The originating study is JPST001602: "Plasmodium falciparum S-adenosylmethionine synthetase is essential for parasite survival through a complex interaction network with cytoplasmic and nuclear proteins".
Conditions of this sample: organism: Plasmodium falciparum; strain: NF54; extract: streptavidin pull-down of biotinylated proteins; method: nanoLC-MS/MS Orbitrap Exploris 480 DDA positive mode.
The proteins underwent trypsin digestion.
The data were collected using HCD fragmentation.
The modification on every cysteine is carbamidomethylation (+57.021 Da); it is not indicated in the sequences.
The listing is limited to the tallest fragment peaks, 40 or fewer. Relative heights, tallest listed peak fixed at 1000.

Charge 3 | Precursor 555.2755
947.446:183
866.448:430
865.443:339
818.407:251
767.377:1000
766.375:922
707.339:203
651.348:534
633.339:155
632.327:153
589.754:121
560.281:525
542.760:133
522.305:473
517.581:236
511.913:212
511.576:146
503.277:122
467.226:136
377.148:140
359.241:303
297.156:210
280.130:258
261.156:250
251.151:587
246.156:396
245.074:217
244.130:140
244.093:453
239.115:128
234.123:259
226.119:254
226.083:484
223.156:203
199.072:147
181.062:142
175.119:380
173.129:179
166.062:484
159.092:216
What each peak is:
ion	m/z
b2+	251.151
y6+	818.407
y2+	261.156
y12+++	517.581
immonium W	159.092
a2+	223.156
y11++	707.339
y7+	947.446
y5+	632.327
y2-NH3+	244.130
HTVE internal	467.226
y8++	542.760
ID: IHTVEHEWEELNK
Certainty: firm, 99%
PTMs: none
Precursor error: +2.7 ppm
Explained intensity: 22%
Probably co-isolated: ENVDEYLAR, charge 2, m/z 554.77; its peaks: y1+ 175.119, b2+ 244.093, y2+ 246.156, y3+ 359.241, y4+ 522.305, y5+ 651.348, y6+ 766.375, y7+ 865.443